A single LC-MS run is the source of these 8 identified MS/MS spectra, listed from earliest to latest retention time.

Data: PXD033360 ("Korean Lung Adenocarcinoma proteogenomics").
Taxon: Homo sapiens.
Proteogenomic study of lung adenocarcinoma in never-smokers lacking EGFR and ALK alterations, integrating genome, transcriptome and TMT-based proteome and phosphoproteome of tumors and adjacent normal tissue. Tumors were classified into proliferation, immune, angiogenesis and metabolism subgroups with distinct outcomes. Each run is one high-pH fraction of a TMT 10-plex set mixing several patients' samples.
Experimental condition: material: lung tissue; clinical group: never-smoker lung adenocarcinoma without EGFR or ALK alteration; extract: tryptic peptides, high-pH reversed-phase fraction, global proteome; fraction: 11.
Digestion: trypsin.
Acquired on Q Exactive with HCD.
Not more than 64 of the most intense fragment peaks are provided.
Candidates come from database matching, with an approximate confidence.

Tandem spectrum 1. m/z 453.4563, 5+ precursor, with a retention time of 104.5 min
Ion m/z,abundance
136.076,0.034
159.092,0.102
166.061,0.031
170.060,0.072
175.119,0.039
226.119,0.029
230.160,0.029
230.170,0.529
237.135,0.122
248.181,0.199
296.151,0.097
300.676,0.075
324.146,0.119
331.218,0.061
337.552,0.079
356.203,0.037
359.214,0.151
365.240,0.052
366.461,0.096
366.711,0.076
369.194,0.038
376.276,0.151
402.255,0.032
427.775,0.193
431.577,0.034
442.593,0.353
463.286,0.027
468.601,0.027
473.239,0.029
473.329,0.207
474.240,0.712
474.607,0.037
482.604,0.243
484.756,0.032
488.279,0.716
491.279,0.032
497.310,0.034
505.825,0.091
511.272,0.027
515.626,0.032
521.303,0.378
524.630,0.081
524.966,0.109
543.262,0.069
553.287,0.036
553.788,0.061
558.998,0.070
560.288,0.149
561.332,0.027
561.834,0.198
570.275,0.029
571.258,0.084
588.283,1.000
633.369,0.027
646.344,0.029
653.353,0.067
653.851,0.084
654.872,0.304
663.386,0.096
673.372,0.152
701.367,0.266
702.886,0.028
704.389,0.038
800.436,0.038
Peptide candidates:
- [TMT6plex]-EDNLVHWERPQRPK[TMT6plex] picked at isotope +1 (very high)
Cleavages seen: 10 of 13
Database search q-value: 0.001
Protein match: Pregnancy zone protein (PZP, P20742)
Ion assignments: 376.28 is y1, 473.33 is y2, 427.78 is y5++, 505.83 is y6++, 337.55 is y6+++, 663.39 is y8++, 442.59 is y8+++, 488.28 is y9+++, 521.30 is y10+++, 559.00 is y11+++, 359.21 is b1, 474.24 is b2, 588.28 is b3, 701.37 is b4, 800.44 is b5, 497.31 is y6-NH3++, 561.83 is y7-NH3++, 654.87 is y8-NH3++, 570.28 is b3-H2O, 571.26 is b3-NH3, 553.29 is b7-H2O++, 331.22 is a1, 560.29 is a3, 673.37 is a4, 226.12 is int PQ, 237.14 is int VH, 296.15 is int HW-CO, 324.15 is int HW, 159.09 is imm W, 230.17 is whole tag, 553.79 is b7-H2O++ isotope

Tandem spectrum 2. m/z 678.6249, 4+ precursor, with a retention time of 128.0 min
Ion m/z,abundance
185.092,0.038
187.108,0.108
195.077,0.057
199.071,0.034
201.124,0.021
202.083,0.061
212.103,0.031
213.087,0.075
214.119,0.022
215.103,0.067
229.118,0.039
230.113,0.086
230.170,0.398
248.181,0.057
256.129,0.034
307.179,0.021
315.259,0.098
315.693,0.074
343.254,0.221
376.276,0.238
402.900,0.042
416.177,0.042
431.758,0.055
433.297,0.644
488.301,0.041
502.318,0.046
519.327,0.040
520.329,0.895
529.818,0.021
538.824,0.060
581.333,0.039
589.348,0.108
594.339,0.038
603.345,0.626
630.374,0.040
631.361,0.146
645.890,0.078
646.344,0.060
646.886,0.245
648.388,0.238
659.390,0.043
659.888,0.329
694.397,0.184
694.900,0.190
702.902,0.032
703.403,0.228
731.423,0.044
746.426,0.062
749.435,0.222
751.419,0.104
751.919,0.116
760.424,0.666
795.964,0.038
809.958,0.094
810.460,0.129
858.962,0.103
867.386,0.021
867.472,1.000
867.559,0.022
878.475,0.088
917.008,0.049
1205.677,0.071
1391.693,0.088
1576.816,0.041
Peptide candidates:
- [TMT6plex]-IPRHELTEISNVDVETQSGK[TMT6plex] picked at isotope +1 (very high)
Cleavages seen: 16 of 19
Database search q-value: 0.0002
Protein match: Neuroblast differentiation-associated protein AHNAK (AHNAK, Q09666)
Ion assignments: 376.28 is y1, 433.30 is y2, 520.33 is y3, 648.39 is y4, 749.44 is y5, 878.48 is y6, 343.25 is b1, 431.76 is b5++, 488.30 is b6++, 538.82 is b7++, 1205.68 is b8, 603.35 is b8++, 659.89 is b9++, 703.40 is b10++, 760.42 is b11++, 809.96 is b12++, 867.47 is b13++, 917.01 is b14++, 502.32 is y3-H2O, 630.37 is y4-H2O, 631.36 is y4-NH3, 315.69 is y4-H2O++, 731.42 is y5-H2O, 529.82 is b7-H2O++, 594.34 is b8-H2O++, 694.40 is b10-H2O++, 751.42 is b11-H2O++, 858.96 is b13-NH3++, 315.26 is a1, 187.11 is int VD-CO, 201.12 is int IS, 202.08 is int SN, 212.10 is int TQ-H2O, 214.12 is int NV, 215.10 is int VD, 229.12 is int VE, 230.11 is int TQ, 416.18 is int SNVD, 230.17 is whole tag, 694.90 is b10-H2O++ isotope, 751.92 is b11-H2O++ isotope, 810.46 is b12++ isotope

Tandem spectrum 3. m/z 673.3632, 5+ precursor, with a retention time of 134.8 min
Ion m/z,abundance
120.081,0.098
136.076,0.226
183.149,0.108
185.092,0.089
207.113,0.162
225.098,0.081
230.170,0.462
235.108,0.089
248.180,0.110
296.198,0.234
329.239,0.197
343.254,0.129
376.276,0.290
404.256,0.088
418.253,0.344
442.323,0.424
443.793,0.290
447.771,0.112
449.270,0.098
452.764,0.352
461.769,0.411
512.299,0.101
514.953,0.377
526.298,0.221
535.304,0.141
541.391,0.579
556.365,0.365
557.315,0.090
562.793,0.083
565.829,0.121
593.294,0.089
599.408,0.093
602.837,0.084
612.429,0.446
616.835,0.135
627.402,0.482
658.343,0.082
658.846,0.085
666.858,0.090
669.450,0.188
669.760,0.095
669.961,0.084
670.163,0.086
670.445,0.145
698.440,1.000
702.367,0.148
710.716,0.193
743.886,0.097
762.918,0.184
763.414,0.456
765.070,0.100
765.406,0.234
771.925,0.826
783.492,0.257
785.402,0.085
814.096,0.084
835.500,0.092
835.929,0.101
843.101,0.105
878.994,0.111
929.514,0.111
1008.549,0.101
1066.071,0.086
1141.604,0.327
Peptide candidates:
- [TMT6plex]-VINAAHSFYNGTTTLPISDEDRTPRK[TMT6plex] picked at isotope +1 (high)
- [TMT6plex]-VINAAHSFYN[Deamidated]GTTTLPISDEDRTPRK[TMT6plex] (very low)
The 1 Da shift has two readings: isotope or deamidation.
Cleavages seen: 18 of 25
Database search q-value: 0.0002
Protein match: GMP synthase [glutamine-hydrolyzing] (GMPS, P49915)
Ion assignments for the first candidate: 376.28 is y1, 443.79 is y5++, 296.20 is y5+++, 565.83 is y7++, 666.86 is y9++, 771.93 is y11++, 514.95 is y11+++, 878.99 is y13++, 929.51 is y14++, 1008.55 is y16++, 710.72 is y17+++, 765.07 is y18+++, 814.10 is y19+++, 843.10 is y20+++, 329.24 is b1, 442.32 is b2, 556.37 is b3, 627.40 is b4, 698.44 is b5, 835.50 is b6, 418.25 is b6++, 461.77 is b7++, 535.30 is b8++, 616.84 is b9++, 702.37 is b11++, 557.32 is y7-NH3++, 658.34 is y9-NH3++, 762.92 is y11-H2O++, 763.41 is y11-NH3++, 452.76 is b7-H2O++, 526.30 is b8-H2O++, 743.89 is b12-H2O++, 599.41 is a4, 670.45 is a5, 669.76 is precursor-NH3^5, 207.11 is int SF-CO, 225.10 is int HS, 235.11 is int SF, 120.08 is imm F, 136.08 is imm Y, 230.17 is whole tag, 658.85 is y9-NH3++ isotope, 669.96 is precursor-NH3^5 isotope, 670.16 is precursor-NH3^5 2nd isotope, 765.41 is y18+++ isotope

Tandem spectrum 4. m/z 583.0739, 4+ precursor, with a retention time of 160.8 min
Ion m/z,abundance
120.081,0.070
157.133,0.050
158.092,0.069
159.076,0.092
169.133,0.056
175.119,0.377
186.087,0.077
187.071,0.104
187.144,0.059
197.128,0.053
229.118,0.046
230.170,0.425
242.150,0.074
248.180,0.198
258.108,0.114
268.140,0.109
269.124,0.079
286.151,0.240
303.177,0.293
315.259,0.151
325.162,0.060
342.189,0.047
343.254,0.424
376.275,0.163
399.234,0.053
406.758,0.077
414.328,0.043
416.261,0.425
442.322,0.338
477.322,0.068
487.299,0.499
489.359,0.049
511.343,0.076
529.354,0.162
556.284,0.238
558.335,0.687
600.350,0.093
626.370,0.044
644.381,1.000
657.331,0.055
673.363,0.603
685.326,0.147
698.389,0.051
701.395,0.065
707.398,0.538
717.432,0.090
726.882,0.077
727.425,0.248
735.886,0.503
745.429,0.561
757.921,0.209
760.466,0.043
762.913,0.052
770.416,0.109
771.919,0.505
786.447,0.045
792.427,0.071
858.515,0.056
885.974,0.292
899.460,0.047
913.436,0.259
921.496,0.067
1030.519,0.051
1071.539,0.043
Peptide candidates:
- [TMT6plex]-LVSDTIGQRVDEIDAAIQR picked at isotope +1 (very high)
Cleavages seen: 16 of 18
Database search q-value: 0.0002
Protein match: Microtubule-actin cross-linking factor 1, isoforms 6/7 (MACF1, O94854)
Ion assignments: 175.12 is y1, 303.18 is y2, 416.26 is y3, 487.30 is y4, 558.34 is y5, 673.36 is y6, 786.45 is y7, 1030.52 is y9, 735.89 is y13++, 792.43 is y14++, 343.25 is b1, 442.32 is b2, 529.35 is b3, 644.38 is b4, 745.43 is b5, 858.52 is b6, 600.35 is b9++, 707.40 is b11++, 771.92 is b12++, 885.97 is b14++, 921.50 is b15++, 158.09 is y1-NH3, 286.15 is y2-NH3, 399.23 is y3-NH3, 726.88 is y13-H2O++, 511.34 is b3-H2O, 626.37 is b4-H2O, 727.43 is b5-H2O, 698.39 is b11-H2O++, 762.91 is b12-H2O++, 315.26 is a1, 414.33 is a2, 717.43 is a5, 159.08 is int DA-CO, 186.09 is int GQ, 187.07 is int DA, 229.12 is int ID, 242.15 is int IQ, 258.11 is int DAA, 342.19 is int GQR, 230.17 is whole tag

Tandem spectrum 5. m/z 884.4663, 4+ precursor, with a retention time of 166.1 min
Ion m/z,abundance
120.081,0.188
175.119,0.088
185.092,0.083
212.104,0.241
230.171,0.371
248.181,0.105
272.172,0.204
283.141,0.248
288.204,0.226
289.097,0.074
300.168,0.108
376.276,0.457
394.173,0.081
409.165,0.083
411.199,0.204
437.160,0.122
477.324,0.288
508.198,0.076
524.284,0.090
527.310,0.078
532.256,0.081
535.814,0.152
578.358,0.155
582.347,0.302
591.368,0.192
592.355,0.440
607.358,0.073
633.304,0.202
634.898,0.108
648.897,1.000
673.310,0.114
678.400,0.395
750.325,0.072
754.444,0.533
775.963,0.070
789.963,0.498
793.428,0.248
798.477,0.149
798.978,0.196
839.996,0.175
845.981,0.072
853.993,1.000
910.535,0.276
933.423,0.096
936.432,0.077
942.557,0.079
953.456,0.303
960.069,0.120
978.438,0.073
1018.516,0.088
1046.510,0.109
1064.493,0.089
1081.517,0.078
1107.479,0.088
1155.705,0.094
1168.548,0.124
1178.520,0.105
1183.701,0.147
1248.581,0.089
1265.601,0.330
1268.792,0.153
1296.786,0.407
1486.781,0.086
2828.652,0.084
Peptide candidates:
- [TMT6plex]-NISRLEQILPNAQLVFSDPSQC[Carbamidomethyl]DSNTK[TMT6plex] picked at isotope +2 (very high)
Cleavages seen: 18 of 26
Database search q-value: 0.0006
Protein match: F-BAR domain only protein 2 (FCHO2, Q0JRZ9)
Ion assignments: 376.28 is y1, 477.32 is y2, 591.37 is y3, 678.40 is y4, 793.43 is y5, 953.46 is y6, 1081.52 is y7, 1168.55 is y8, 1265.60 is y9, 633.30 is y9++, 942.56 is b6, 535.81 is b7++, 1183.70 is b8, 592.36 is b8++, 1296.79 is b9, 648.90 is b9++, 754.44 is b11++, 789.96 is b12++, 853.99 is b13++, 910.54 is b14++, 960.07 is b15++, 936.43 is y6-NH3, 1064.49 is y7-NH3, 532.26 is y7-H2O++, 1248.58 is y9-NH3, 1155.71 is a8, 1268.79 is a9, 185.09 is int PS, 212.10 is int PN, 283.14 is int PNA, 289.10 is int QC[Carbamidomethyl], 411.20 is int PNAQ, 524.28 is int PNAQL, 120.08 is imm F, 230.17 is whole tag

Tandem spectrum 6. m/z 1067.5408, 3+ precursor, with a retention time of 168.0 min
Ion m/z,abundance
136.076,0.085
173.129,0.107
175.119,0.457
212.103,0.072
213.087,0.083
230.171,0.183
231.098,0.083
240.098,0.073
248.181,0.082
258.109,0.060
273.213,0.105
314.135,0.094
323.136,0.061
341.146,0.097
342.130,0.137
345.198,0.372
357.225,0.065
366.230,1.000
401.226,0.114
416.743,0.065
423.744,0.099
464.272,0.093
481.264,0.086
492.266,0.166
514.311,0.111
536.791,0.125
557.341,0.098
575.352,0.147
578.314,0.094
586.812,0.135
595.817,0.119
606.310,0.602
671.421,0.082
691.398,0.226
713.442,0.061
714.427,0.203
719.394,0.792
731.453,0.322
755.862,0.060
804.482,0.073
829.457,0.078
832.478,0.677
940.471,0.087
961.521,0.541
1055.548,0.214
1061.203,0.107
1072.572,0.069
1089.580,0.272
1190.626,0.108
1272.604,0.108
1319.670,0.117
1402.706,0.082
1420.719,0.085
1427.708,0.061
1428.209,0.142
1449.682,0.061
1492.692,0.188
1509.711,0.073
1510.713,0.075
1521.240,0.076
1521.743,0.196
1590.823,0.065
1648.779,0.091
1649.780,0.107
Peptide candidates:
- [TMT6plex]-DFNLLEQTETLGVGYGC[Carbamidomethyl]PEDSLISRR picked at isotope +2 (very high)
Cleavages seen: 16 of 25
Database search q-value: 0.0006
Protein match: Laminin subunit alpha-4 (LAMA4, Q16363)
Ion assignments: 175.12 is y1, 731.45 is y6, 366.23 is y6++, 423.74 is y7++, 1072.57 is y9, 536.79 is y9++, 1509.71 is y13, 940.47 is y17++, 1427.71 is y25++, 345.20 is b1, 492.27 is b2, 606.31 is b3, 719.39 is b4, 832.48 is b5, 961.52 is b6, 1089.58 is b7, 1190.63 is b8, 1319.67 is b9, 1420.72 is b10, 1590.82 is b12, 401.23 is y3-NH3, 514.31 is y4-NH3, 713.44 is y6-H2O, 714.43 is y6-NH3, 357.23 is y6-H2O++, 829.46 is y7-NH3, 1055.55 is y9-NH3, 1272.60 is y11-NH3, 1492.69 is y13-NH3, 1648.78 is y15-NH3, 1402.71 is b10-H2O, 464.27 is a2, 578.31 is a3, 691.40 is a4, 804.48 is a5, 1061.20 is precursor-NH3+++, 213.09 is int TE-H2O, 231.10 is int TE, 240.10 is int EQ-H2O, 258.11 is int EQ, 342.13 is int PED, 136.08 is imm Y, 230.17 is whole tag, 1428.21 is y25++ isotope, 1510.71 is y13 isotope, 1649.78 is y15-NH3 isotope

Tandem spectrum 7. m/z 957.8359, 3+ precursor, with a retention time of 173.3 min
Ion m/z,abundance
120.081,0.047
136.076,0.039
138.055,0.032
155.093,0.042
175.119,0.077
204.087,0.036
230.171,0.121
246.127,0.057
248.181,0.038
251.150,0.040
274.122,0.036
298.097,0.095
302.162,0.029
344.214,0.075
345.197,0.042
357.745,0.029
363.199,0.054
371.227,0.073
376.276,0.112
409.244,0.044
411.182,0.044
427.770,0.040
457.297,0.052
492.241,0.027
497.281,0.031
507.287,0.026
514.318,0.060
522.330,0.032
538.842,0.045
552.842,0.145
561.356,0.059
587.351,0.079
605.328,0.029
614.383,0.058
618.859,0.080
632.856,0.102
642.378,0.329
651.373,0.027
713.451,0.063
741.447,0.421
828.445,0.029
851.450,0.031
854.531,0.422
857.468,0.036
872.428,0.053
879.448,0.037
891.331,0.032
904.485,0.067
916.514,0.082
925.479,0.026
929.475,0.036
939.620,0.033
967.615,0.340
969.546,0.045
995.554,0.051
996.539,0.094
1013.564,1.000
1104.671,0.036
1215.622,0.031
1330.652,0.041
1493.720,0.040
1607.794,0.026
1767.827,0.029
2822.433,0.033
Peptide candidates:
- [TMT6plex]-NLGQVLLHC[Carbamidomethyl]LYDSDPPTLLETSR picked at isotope +1 (very high)
Cleavages seen: 18 of 22
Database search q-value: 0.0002
Protein match: Protein SAAL1 (SAAL1, Q96ER3)
Ion assignments: 175.12 is y1, 363.20 is y3, 492.24 is y4, 605.33 is y5, 916.51 is y8, 1013.56 is y9, 507.29 is y9++, 1215.62 is y11, 1330.65 is y12, 1493.72 is y13, 344.21 is b1, 457.30 is b2, 514.32 is b3, 642.38 is b4, 741.45 is b5, 854.53 is b6, 967.62 is b7, 1104.67 is b8, 552.84 is b8++, 632.86 is b9++, 828.45 is b12++, 929.48 is b14++, 995.55 is y9-H2O, 996.54 is y9-NH3, 614.38 is a4, 713.45 is a5, 939.62 is a7, 246.13 is int C[Carbamidomethyl]L-CO, 251.15 is int LH, 274.12 is int C[Carbamidomethyl]L, 298.10 is int HC[Carbamidomethyl], 409.24 is int PPTL, 411.18 is int LHC[Carbamidomethyl], 522.33 is int PPTLL, 651.37 is int PPTLLE, 136.08 is imm Y, 230.17 is whole tag

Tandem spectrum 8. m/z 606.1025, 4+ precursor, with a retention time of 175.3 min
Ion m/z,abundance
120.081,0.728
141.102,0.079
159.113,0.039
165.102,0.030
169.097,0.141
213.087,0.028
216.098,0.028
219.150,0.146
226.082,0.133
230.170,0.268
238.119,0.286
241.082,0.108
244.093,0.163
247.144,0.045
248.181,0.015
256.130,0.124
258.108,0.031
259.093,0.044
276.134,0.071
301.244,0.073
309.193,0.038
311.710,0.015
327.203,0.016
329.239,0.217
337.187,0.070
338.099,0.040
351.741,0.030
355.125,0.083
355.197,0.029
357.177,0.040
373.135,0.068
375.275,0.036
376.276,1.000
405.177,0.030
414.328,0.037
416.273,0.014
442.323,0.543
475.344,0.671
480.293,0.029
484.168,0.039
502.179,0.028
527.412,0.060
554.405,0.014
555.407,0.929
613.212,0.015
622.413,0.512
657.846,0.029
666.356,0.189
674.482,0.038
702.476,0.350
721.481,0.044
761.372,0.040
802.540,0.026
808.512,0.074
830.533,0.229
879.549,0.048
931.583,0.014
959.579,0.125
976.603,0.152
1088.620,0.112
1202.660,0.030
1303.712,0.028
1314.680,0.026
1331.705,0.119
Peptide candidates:
- [TMT6plex]-VLIFQEENEIPASVFVK[TMT6plex] picked at isotope +1 (very high)
Cleavages seen: 16 of 16
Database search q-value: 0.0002
Protein match: Caveolae-associated protein 2 (CAVIN2, O95810)
Ion assignments: 376.28 is y1, 475.34 is y2, 622.41 is y3, 311.71 is y3++, 721.48 is y4, 808.51 is y5, 879.55 is y6, 976.60 is y7, 329.24 is b1, 442.32 is b2, 555.41 is b3, 702.48 is b4, 830.53 is b5, 959.58 is b6, 1088.62 is b7, 1202.66 is b8, 1331.71 is b9, 480.29 is y7-NH3++, 1314.68 is b9-NH3, 301.24 is a1, 414.33 is a2, 527.41 is a3, 674.48 is a4, 802.54 is a5, 931.58 is a6, 1303.71 is a9, 141.10 is int PA-CO, 169.10 is int PA, 216.10 is int EN-CO, 219.15 is int VF-CO, 226.08 is int EN-H2O, 238.12 is int PAS-H2O, 241.08 is int EE-H2O, 244.09 is int EN, 247.14 is int VF, 256.13 is int PAS, 258.11 is int QE, 259.09 is int EE, 276.13 is int FQ, 355.13 is int EEN-H2O, 355.20 is int PASV, 357.18 is int NEI, 373.14 is int EEN, 405.18 is int FQE, 502.18 is int EENE, 120.08 is imm F, 230.17 is whole tag